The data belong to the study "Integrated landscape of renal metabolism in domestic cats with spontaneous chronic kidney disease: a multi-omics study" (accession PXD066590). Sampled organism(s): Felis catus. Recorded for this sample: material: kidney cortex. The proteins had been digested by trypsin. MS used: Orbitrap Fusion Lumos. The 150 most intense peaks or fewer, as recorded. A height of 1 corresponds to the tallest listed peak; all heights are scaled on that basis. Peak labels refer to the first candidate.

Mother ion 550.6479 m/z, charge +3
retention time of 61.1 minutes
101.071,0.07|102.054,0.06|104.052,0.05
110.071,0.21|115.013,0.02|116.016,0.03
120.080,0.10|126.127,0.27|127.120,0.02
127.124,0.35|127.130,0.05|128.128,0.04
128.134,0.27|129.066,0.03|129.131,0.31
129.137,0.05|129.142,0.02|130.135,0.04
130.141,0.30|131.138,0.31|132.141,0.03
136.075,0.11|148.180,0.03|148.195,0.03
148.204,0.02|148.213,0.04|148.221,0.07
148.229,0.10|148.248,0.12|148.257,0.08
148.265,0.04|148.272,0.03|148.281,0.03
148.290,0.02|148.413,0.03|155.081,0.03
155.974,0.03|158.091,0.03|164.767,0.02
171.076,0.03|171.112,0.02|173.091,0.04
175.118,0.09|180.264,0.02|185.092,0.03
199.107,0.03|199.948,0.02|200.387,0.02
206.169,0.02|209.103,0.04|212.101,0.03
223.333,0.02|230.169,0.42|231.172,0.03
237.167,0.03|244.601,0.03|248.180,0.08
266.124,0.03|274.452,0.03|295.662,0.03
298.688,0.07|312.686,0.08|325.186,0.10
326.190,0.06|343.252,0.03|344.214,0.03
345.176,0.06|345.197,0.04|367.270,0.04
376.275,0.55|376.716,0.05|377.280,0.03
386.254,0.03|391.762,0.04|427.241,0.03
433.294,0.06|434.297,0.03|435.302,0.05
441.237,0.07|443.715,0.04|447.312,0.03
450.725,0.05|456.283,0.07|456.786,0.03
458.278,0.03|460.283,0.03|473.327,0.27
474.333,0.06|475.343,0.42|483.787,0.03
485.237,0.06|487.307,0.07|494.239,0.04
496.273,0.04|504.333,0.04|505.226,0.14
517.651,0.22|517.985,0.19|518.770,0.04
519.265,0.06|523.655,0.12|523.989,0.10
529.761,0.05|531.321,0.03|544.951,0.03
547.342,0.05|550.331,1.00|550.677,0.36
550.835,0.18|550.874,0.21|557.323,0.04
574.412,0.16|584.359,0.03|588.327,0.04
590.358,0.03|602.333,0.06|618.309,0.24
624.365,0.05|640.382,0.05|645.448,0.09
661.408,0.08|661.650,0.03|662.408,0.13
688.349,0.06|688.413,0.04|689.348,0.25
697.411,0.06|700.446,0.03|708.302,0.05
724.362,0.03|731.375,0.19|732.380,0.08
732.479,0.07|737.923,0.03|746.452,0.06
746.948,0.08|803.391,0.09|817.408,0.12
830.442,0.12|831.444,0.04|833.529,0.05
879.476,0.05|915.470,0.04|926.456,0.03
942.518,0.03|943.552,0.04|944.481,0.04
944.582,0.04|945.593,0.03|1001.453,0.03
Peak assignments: 376.275 y1, 475.343 y2, 574.412 y3, 645.448 y4, 732.479 y5, 833.529 y6, 345.197 b1, 505.226 b2, 618.309 b3, 689.348 b4, 817.408 b5, 101.071 imm. Q, 230.169 tag ion, 126.127 reporter, 127.120 reporter, 127.124 reporter, 127.130 reporter, 128.128 reporter, 128.134 reporter, 129.131 reporter, 129.137 reporter, 129.142 reporter, 130.135 reporter, 130.141 reporter, 131.138 reporter, 132.141 reporter 13C, 231.172 tag ion 13C, 377.280 y1 13C
Matches: {"(tmt)-N(deam)C(cam)IAQTSAVVK(tmt)": "99%"}
Elemental formula: C65[13C]8H126N16[15N]2O22S | Backbone bonds with an ion: 10 of 10 | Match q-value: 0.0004 | Protein: Protein MIX23 (MIX23, A0ABI7YVS9) | Position in protein: 79-89 | Species: Felis catus | Observed mass: 1648.922 Da | Order taken from the database: none